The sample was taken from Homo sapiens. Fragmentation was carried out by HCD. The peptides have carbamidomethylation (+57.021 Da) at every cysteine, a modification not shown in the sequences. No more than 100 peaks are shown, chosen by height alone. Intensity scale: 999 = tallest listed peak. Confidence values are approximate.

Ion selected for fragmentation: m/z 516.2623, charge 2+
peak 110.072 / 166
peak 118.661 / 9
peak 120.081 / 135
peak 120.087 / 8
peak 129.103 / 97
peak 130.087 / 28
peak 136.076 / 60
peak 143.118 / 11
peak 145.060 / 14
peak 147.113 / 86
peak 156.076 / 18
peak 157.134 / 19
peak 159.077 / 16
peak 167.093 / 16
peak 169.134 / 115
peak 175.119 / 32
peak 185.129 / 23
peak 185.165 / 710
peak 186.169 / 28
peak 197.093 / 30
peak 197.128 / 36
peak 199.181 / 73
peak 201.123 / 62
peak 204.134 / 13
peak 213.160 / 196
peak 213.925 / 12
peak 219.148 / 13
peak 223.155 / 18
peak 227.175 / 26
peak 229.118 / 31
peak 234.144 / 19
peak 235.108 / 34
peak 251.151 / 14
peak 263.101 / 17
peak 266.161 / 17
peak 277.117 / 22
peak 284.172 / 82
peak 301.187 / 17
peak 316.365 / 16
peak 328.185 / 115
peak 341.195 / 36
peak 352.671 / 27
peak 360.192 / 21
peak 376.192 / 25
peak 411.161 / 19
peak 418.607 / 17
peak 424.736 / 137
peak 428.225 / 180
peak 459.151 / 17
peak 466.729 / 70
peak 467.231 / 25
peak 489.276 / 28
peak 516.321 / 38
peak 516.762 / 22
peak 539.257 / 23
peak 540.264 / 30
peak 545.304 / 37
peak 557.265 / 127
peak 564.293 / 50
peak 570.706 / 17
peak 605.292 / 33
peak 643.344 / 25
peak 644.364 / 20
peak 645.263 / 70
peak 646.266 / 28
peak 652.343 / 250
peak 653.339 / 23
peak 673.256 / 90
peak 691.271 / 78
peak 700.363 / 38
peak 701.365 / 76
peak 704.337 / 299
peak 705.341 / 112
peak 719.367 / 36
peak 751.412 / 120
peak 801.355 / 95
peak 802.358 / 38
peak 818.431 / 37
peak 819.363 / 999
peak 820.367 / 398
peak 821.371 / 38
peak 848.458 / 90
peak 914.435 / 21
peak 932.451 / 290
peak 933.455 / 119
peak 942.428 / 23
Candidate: VLDFESGHK
Match confidence: 0.99
Molecular formula: C46H70N12O15
Calculated monoisotopic mass: 1030.5084 Da
Bonds covered: 8 of 8
Species: Homo sapiens
Order not shown by the fragments: none
Ions assigned:
mz,ion
147.11,y1 +K
284.17,y2 +H
341.20,y3 +G
428.23,y4 +S
557.27,y5 +E
704.34,y6 +F
352.67,y6++
819.36,y7 +D
932.45,y8 +L
466.73,y8++
213.16,b2 +VL
328.19,b3 +D
129.10,y1-H2O
130.09,y1-NH3
266.16,y2-H2O
539.26,y5-H2O
801.36,y7-H2O
914.44,y8-H2O
185.17,a2
145.06,internal SG
201.12,internal LD-CO
229.12,internal LD
235.11,internal DF-CO
263.10,internal DF
277.12,internal FE
411.16,internal ESGH
110.07,Imm-H
120.08,Imm-F
186.17,a2 13C
467.23,y8++ 13C
705.34,y6 13C
802.36,y7-H2O 13C
820.37,y7 13C
821.37,y7 13C2
933.46,y8 13C